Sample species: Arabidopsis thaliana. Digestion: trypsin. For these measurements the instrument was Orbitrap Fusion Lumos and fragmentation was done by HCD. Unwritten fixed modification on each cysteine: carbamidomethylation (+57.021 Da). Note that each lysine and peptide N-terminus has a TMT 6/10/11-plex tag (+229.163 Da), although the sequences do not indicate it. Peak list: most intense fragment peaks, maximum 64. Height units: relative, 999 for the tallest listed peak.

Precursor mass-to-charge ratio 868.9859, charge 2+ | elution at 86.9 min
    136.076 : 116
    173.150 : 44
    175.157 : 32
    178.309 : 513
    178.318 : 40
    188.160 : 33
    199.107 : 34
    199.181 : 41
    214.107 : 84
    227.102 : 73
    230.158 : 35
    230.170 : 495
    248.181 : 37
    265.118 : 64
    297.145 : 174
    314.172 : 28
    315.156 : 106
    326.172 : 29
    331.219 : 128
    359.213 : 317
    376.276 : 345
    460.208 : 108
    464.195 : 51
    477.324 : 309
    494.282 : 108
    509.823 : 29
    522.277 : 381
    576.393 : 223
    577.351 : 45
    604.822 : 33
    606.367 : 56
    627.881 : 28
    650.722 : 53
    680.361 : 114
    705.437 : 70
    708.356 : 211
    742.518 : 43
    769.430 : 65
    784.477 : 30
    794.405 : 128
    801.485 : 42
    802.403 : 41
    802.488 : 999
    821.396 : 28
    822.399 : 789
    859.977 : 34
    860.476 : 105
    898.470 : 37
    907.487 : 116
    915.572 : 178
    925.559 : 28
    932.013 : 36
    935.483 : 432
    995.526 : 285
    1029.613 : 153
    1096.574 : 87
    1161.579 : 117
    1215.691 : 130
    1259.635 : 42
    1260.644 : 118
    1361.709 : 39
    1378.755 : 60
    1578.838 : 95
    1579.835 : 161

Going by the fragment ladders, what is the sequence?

Precursor neutral mass is 1735.957 Da (m/z 868.9859, charge state 2+).

y series, read from the C-terminus, starting from water plus a proton (19.018):
y1 376.276: +357.258 = K(+229.16)
y2 477.324: +101.048 = T
y3 576.393: +99.069 = V
y4 705.437: +129.044 = E
y5 802.488: +97.051 = P
y6 915.572: +113.084 = L/I
y7 1029.613: +114.041 = N
y8 1215.691: +186.078 = W
y9 1378.755: +163.064 = Y
Whole peptide (MH+) minus the last y ion: 358.21 = E with the terminal +229.16

b ions in order from the N-terminus, measured from a proton (1.007):
b1 359.213: +358.206 = E with the terminal +229.16
b2 522.277: +163.064 = Y
b3 708.356: +186.079 = W
b4 822.399: +114.043 = N
b5 935.483: +113.084 = L/I
b7 1161.579: +226.096 = a gap that fits E + P (order open)
b8 1260.644: +99.065 = V
MH+ minus water minus the last b ion: 458.31 = a gap that fits K(+229.16) + T (order open)

The peptide matched here is EYWNLPEVTK; its mass is calculated as 1735.955 Da. The steps do not tell L from I, so the letters chosen there are not shown by the ladders.

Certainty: 0.99
Interpreted peaks: immonium Y 136.076 | PE-28 internal 199.107 | PE internal 227.102 | tag ion 230.170 | PEV internal 326.172 | a1 331.219 | b1 359.213 | y1 376.276 | YWN internal 464.195 | y2 477.324 | a2 494.282 | b2 522.277 | y3 576.393 | a3 680.361 | y4 705.437 | b3 708.356 | y5-18 784.477 | a4 794.405 | y5 802.488 | b4 822.399 | p-18^2 859.977 | p-17^2 860.476 | a5 907.487 | y6 915.572 | b5 935.483 | y7 1029.613 | b7 1161.579 | y8 1215.691 | b8 1260.644 | y9 1378.755